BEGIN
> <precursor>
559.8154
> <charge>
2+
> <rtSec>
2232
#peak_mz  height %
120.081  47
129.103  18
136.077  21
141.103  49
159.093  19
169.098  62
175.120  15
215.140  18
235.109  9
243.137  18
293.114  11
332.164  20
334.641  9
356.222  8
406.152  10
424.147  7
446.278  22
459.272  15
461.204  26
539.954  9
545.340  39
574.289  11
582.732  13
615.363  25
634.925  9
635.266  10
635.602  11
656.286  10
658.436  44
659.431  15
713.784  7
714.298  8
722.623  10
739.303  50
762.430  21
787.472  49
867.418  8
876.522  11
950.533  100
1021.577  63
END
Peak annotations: y8 at 950.533, y9 at 1021.577, b2 at 169.098, a2 at 141.103, y7 at 787.472, y6 at 658.436, y5 at 545.340, b4 at 461.204, y4 at 446.278, immonium Y at 136.077, b3 at 332.164, internal EI-28 at 215.140, internal EI at 243.137, y1 at 175.120, internal YE at 293.114, b5 at 574.289, internal AY at 235.109
Possible identities:
1. PAYEIVSLAR - very strong
Molecular formula: C51H83N13O15
Observed mass: 1117.616 Da
Specificity: one end was not made by the enzyme
Residues whose order the peaks leave open: S7-A9

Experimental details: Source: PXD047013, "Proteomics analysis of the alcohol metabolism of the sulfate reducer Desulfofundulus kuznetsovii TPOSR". Sampled organism(s): Desulfofundulus sp. TPOSR. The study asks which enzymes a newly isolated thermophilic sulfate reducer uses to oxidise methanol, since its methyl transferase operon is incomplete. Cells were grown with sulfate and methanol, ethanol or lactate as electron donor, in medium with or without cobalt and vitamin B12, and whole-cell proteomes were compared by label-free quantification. Protease: trypsin. Mass spectrometer: Orbitrap Exploris 480. Fragmentation method: HCD.